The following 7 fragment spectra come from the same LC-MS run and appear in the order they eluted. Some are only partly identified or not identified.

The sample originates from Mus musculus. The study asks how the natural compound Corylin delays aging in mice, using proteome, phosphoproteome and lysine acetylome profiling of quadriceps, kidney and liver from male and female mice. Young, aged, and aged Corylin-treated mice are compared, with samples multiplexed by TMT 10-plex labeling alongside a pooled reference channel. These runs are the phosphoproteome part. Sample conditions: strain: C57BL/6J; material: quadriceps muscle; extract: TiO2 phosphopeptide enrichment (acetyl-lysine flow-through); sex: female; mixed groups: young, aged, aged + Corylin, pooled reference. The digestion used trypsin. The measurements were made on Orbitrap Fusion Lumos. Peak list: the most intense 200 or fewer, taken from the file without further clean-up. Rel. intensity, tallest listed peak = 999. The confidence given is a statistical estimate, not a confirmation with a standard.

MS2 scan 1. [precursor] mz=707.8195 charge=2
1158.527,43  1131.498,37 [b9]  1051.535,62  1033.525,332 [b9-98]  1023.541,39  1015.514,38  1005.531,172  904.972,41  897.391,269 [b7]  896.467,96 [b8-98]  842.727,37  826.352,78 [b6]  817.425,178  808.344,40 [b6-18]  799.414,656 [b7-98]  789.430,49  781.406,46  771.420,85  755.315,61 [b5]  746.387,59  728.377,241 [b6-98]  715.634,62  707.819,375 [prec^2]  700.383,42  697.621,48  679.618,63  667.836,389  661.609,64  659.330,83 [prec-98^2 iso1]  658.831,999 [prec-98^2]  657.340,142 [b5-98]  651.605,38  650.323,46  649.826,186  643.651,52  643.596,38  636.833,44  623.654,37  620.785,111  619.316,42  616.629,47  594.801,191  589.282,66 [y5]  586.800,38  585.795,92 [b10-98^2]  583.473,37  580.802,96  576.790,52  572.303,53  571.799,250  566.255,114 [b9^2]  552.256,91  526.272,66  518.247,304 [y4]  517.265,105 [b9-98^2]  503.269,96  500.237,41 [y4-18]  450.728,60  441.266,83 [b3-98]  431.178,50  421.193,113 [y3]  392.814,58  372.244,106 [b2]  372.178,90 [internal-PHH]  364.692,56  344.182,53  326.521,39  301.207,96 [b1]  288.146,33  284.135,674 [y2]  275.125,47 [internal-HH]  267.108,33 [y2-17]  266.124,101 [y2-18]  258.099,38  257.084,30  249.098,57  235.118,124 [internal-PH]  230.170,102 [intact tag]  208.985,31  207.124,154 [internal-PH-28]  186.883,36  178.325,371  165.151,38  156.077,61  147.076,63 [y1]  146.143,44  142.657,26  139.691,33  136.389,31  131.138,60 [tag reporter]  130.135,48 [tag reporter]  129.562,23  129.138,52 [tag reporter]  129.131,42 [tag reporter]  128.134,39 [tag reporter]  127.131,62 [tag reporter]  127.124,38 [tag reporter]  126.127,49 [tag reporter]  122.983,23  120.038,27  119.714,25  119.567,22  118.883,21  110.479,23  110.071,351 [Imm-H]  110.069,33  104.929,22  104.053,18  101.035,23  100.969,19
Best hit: (tmt)-AAS(ph)SEAAPHHQ
ID confidence: 0.80
Runners-up: (tmt)-AASS(ph)EAAPHHQ - 0.20
The fragments leave the site open.
Species: Mus musculus
Neutral mass: 1413.624 Da

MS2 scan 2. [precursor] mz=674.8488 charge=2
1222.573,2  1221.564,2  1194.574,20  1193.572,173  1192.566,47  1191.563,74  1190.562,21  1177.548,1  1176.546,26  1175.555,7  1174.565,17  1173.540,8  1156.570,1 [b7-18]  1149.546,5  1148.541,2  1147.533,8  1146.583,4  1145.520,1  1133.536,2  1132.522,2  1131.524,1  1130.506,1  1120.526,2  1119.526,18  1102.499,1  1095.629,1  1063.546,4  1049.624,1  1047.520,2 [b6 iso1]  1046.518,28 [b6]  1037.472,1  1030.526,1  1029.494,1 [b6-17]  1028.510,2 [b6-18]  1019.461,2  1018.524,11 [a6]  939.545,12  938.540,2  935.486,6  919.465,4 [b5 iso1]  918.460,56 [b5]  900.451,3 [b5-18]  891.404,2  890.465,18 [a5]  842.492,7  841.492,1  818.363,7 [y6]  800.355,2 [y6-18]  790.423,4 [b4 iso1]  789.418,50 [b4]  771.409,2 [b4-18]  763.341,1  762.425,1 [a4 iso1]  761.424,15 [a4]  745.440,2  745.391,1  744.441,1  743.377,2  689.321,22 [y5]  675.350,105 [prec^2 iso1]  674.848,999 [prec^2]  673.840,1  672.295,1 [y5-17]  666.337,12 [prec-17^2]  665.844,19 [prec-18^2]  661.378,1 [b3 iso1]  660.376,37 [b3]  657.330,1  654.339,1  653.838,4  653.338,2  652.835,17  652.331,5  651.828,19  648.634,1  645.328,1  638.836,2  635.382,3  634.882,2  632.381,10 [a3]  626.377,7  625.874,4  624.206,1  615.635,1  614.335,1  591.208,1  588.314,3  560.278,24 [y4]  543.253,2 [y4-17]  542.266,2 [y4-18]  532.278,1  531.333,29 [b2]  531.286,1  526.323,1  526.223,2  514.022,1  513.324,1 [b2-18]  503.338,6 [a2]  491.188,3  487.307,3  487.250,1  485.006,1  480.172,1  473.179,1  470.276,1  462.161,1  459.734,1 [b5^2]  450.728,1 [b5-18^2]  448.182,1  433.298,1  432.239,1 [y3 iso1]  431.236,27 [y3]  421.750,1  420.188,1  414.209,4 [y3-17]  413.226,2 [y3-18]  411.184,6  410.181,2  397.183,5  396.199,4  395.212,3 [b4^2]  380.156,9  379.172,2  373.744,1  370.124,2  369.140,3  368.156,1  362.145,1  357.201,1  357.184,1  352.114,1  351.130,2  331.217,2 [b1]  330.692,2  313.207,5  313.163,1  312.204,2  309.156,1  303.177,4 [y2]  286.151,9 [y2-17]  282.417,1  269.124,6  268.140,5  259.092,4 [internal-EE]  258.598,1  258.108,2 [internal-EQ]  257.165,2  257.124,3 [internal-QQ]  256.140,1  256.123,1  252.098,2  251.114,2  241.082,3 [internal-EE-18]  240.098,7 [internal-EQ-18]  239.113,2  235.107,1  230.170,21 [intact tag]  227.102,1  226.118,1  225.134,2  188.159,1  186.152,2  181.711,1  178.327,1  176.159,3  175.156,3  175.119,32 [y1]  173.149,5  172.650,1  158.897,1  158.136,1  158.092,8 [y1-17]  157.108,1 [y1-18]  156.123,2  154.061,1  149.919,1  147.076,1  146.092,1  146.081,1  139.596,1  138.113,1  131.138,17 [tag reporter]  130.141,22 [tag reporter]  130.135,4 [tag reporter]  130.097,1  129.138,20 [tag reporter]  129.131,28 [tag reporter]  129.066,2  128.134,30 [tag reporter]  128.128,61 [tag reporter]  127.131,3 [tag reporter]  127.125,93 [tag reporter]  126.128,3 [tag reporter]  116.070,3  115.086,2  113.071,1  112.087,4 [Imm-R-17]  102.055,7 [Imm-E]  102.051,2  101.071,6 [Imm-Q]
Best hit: (tmt)-TK(lac)EEEQQR
ID confidence: 0.75
Neutral mass: 1347.683 Da

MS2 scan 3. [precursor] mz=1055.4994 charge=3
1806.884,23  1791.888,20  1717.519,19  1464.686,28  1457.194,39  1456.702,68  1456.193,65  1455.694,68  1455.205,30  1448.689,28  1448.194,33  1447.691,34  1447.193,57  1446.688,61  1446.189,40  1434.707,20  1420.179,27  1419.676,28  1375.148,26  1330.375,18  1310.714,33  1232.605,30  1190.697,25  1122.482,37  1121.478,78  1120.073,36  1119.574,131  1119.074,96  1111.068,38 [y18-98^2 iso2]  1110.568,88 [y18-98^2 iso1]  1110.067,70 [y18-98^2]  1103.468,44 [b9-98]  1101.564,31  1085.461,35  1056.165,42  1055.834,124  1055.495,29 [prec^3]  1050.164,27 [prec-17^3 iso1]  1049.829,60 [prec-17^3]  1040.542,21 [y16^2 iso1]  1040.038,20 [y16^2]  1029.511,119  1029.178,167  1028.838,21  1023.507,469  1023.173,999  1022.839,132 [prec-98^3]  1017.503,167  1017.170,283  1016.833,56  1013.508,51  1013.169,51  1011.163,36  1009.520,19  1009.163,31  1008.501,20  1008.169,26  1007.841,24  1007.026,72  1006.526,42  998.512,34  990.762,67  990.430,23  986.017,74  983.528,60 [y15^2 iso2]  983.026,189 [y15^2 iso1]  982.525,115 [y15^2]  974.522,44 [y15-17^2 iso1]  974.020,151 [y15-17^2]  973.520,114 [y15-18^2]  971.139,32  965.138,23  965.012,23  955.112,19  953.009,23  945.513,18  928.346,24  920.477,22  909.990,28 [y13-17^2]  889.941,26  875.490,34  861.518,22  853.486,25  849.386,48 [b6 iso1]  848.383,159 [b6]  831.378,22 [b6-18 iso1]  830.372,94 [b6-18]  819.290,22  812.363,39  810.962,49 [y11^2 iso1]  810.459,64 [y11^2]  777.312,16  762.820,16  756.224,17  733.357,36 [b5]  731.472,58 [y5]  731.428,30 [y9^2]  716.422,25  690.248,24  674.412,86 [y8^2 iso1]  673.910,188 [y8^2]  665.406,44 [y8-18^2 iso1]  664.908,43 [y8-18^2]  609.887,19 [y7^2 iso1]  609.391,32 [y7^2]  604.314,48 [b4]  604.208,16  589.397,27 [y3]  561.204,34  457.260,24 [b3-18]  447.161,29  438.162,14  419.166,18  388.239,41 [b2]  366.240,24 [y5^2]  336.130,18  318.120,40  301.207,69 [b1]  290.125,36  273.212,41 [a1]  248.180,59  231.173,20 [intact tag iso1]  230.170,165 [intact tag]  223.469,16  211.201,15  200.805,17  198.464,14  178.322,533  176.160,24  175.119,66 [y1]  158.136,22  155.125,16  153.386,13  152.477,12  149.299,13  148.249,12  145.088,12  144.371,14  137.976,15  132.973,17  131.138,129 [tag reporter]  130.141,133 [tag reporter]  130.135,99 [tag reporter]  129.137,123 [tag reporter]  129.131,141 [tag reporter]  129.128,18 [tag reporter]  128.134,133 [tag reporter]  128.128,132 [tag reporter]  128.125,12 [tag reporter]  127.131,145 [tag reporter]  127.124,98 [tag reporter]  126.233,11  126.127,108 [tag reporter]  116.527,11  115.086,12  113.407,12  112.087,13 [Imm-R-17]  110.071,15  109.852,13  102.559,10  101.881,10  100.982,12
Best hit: (tmt)-ASSEEDGT(ph)N(deam)GASEASDEK(tmt)EAAGK(tmt)R
ID confidence: 0.90
Modifications: a TMT 6/10/11-plex tag on the N-terminus, phosphorylation on T8, deamidation on N9, a TMT 6/10/11-plex tag on K18 and a TMT 6/10/11-plex tag on K23
Calculated mass: 3163.4763 Da
Error: +0.0 ppm
Cleavages seen: 14 of 23
Species: Mus musculus
Neutral mass: 3163.476 Da
Order taken from the database: S3-E4, G7-T8, G10-E13, A14-S15, K18-E19, G22-K23

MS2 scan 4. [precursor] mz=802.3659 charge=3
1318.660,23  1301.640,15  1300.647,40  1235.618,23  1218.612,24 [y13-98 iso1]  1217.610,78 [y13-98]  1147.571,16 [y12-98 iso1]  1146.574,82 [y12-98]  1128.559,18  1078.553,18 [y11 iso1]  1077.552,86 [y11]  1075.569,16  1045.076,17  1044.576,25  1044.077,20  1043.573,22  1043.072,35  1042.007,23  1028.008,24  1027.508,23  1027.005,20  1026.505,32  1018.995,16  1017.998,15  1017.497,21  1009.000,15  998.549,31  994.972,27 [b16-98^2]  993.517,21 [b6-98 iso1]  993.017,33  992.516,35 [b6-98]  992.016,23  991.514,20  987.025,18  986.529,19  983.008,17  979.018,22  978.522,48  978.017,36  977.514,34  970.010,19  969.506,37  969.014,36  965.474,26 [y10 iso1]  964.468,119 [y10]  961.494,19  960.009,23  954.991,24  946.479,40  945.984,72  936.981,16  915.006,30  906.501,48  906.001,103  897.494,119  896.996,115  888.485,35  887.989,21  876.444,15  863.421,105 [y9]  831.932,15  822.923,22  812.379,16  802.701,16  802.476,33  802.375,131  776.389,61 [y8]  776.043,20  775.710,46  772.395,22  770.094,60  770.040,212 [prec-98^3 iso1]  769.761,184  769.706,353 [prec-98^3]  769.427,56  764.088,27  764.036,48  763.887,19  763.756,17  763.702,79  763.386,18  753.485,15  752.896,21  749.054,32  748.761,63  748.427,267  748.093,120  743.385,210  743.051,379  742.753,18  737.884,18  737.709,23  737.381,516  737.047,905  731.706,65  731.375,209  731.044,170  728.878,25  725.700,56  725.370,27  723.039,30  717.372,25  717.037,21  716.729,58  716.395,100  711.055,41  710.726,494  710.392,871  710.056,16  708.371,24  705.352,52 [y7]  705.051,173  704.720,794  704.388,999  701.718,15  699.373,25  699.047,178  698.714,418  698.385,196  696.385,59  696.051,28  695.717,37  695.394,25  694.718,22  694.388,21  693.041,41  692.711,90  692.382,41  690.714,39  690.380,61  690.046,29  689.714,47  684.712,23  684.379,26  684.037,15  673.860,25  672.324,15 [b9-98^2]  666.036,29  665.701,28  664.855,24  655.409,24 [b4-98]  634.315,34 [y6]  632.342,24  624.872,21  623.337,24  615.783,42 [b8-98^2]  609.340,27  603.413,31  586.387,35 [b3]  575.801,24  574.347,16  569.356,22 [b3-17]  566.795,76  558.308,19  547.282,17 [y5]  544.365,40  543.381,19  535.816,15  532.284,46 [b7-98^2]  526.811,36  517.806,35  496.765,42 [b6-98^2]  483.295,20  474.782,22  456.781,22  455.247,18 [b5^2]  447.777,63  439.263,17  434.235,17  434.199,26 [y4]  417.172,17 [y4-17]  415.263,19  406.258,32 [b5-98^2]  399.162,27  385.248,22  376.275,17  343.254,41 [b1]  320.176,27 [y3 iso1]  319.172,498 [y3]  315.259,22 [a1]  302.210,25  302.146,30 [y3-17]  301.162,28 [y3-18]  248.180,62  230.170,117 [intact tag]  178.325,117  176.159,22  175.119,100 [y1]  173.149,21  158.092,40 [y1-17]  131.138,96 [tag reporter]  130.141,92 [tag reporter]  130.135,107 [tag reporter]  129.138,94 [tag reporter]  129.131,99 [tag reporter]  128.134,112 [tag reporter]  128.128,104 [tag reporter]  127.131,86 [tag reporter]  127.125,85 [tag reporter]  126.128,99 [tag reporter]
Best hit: (tmt)-LSRS(ph)RT(ph)AS(ph)LTSAASIDGSR
ID confidence: 0.90
Modifications: a TMT 6/10/11-plex tag on the N-terminus, phosphorylation on S4, phosphorylation on T6 and phosphorylation on S8
Calculated mass: 2404.0753 Da
Error: +0.2 ppm
Cleavages seen: 13 of 18
Species: Mus musculus
Neutral mass: 2404.076 Da
Order taken from the database: S2-R3, S4-R5, T6-S8, G17-S18

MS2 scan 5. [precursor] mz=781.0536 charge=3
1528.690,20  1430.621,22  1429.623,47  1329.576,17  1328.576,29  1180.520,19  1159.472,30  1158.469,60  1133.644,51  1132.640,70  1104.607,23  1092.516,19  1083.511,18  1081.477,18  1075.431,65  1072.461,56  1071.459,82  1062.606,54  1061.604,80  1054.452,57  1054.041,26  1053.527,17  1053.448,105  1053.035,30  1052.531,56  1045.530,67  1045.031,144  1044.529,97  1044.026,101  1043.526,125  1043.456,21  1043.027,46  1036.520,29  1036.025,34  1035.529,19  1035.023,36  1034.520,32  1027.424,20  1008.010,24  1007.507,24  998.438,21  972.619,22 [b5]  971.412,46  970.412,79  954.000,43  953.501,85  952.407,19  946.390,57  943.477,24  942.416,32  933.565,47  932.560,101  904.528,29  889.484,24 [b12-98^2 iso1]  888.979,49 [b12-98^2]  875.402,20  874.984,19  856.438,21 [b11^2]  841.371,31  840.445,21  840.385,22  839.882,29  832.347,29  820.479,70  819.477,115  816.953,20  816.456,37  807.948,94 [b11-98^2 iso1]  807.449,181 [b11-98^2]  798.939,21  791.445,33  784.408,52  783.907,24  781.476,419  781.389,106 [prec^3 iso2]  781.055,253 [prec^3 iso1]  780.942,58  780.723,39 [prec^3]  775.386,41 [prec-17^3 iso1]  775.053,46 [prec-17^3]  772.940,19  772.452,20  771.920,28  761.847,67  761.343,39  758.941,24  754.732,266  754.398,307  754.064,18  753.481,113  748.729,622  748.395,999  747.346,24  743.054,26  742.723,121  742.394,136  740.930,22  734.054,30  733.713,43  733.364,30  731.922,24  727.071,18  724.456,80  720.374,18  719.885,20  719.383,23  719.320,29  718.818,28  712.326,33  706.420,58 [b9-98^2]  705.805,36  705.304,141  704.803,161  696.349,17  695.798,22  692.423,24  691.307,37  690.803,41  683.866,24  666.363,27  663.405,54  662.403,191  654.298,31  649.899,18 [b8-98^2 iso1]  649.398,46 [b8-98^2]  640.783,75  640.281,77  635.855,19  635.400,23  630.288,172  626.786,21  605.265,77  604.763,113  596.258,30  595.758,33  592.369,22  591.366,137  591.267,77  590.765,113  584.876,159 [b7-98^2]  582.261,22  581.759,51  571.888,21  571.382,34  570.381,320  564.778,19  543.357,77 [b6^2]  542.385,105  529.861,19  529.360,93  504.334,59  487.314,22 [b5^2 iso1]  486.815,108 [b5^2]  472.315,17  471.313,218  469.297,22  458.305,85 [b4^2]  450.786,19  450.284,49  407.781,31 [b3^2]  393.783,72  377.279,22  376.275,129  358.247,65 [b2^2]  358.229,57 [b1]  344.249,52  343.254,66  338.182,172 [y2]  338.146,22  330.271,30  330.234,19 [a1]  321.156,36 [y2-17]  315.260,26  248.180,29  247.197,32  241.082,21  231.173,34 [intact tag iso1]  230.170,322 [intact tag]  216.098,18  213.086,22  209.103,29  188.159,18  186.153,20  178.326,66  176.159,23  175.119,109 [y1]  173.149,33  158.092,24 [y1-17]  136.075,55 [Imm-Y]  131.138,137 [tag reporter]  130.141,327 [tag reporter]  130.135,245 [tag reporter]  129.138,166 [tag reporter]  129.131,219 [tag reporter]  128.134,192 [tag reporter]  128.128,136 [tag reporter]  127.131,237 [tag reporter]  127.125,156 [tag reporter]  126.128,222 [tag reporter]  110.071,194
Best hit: (tmt)-QK(tmt)VTGLT(ph)ENSDYQYR at M+1
ID confidence: 0.85
Modifications: a TMT 6/10/11-plex tag on the N-terminus, a TMT 6/10/11-plex tag on K2 and phosphorylation on T7
Calculated mass: 2339.1564 Da
Cleavages seen: 9 of 14
Species: Mus musculus
Neutral mass: 2340.139 Da (M+1 peak)
Order taken from the database: T7-D11, Y12-Q13

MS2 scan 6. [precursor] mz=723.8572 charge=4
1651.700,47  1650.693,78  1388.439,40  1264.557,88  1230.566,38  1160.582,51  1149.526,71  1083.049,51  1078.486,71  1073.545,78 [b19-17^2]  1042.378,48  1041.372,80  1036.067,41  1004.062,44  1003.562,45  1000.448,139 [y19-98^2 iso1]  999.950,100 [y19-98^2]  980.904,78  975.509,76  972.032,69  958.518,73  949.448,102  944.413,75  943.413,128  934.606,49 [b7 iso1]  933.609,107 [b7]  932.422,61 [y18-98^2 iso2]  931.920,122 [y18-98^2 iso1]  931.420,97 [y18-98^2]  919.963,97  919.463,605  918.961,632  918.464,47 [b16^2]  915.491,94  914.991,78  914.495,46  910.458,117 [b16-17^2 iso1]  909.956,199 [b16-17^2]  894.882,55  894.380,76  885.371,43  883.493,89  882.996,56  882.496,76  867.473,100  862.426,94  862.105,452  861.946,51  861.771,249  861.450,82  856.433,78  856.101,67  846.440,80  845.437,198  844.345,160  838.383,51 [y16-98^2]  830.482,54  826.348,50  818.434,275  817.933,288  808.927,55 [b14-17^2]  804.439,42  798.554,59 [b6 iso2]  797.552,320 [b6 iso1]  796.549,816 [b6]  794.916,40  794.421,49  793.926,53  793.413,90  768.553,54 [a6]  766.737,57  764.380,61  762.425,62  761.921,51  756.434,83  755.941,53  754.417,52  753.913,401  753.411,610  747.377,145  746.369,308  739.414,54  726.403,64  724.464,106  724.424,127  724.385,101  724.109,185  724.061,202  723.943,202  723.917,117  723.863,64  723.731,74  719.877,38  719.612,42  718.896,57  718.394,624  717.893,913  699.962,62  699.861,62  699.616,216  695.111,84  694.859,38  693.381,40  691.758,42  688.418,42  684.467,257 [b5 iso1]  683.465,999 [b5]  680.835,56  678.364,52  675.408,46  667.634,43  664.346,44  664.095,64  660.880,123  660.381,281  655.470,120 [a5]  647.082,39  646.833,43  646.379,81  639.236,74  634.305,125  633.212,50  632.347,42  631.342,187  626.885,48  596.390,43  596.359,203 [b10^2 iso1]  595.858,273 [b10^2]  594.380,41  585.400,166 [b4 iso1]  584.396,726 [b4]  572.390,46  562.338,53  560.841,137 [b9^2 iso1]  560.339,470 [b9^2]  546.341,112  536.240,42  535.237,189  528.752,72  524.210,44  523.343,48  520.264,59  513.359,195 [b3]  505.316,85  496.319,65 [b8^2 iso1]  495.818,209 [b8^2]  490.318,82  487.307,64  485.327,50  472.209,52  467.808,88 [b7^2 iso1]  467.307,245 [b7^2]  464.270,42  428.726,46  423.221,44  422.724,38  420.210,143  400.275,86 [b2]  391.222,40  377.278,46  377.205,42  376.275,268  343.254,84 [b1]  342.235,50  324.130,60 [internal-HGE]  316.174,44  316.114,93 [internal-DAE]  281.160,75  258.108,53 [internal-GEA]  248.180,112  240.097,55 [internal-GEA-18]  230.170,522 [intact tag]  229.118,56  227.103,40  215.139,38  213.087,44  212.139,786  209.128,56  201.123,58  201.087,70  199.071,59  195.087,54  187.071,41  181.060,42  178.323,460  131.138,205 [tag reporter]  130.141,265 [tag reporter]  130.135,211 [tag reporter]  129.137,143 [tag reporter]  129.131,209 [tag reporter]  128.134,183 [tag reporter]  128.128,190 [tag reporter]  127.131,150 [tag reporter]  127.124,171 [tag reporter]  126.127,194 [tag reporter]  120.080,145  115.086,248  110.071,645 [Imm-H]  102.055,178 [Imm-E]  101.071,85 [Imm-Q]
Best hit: (tmt)-LGIAVIHGEAQDAESDLVDGRHS(ph)PP
ID confidence: 0.60
Runners-up: (tmt)-LGIAVIHGEAQDAES(ph)DLVDGRHSPP - 0.20
The fragments leave the site open.
Neutral mass: 2891.400 Da

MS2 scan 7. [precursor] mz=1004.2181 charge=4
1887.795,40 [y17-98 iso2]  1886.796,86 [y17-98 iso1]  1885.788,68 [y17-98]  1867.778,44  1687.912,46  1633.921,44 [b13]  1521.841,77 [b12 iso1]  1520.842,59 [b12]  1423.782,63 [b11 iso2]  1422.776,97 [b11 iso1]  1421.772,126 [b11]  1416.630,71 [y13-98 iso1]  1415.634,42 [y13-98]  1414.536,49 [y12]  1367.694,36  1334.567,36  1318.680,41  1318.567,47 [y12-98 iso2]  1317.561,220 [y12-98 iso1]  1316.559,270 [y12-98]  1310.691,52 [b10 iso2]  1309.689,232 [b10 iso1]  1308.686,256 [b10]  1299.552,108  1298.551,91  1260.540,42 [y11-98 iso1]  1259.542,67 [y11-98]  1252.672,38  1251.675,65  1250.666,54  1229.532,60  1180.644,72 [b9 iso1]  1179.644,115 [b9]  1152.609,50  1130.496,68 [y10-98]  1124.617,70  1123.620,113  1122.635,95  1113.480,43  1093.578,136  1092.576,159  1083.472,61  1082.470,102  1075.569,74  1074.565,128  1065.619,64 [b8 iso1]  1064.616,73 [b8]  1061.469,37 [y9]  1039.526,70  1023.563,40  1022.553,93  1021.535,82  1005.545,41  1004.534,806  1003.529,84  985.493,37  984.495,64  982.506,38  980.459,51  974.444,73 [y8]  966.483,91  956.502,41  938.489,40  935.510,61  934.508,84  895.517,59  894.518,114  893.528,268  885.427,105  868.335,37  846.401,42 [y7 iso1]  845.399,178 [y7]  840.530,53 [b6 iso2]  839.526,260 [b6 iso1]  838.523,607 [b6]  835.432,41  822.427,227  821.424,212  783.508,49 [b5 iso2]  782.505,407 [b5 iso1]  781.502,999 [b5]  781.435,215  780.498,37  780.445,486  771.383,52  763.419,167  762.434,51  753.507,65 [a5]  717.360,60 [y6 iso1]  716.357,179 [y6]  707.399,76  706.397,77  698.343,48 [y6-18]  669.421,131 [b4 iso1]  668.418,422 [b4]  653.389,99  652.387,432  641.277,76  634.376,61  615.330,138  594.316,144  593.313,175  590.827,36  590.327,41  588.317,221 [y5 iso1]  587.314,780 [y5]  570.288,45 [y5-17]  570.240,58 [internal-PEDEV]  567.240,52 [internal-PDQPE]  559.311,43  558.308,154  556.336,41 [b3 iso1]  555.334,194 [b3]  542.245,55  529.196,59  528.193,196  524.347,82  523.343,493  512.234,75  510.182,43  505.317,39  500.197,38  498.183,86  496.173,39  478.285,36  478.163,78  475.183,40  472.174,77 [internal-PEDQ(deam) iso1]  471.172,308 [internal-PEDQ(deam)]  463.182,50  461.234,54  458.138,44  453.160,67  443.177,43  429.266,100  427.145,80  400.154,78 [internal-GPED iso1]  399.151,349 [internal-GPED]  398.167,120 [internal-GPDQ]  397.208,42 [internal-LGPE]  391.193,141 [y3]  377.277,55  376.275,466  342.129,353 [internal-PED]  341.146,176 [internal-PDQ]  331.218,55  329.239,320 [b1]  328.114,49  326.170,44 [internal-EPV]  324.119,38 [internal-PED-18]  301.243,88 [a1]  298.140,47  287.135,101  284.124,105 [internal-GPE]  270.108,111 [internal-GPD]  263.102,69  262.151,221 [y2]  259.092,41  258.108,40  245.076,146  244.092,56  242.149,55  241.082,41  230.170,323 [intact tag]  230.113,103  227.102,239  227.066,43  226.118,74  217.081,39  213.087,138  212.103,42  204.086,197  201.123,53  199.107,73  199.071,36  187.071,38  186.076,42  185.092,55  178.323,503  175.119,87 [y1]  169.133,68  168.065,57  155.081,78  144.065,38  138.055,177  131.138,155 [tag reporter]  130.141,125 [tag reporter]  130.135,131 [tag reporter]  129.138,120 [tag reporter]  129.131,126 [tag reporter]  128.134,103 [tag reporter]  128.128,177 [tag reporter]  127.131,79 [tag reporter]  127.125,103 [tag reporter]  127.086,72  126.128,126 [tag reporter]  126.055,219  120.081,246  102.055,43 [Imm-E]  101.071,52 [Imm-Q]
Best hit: (tmt)-VPELLGPEDQ(deam)LVLGPDQPEDEVGES(ph)SEEEPVESR
ID confidence: 0.90
Modifications: a TMT 6/10/11-plex tag on the N-terminus, deamidation on Q10 and phosphorylation on S25
Calculated mass: 4012.8405 Da
Error: +0.7 ppm
Cleavages seen: 20 of 33
Species: Mus musculus
Neutral mass: 4012.843 Da
Order taken from the database: P2-E3, P7-E8, G14-V22, G23-S25, P30-V31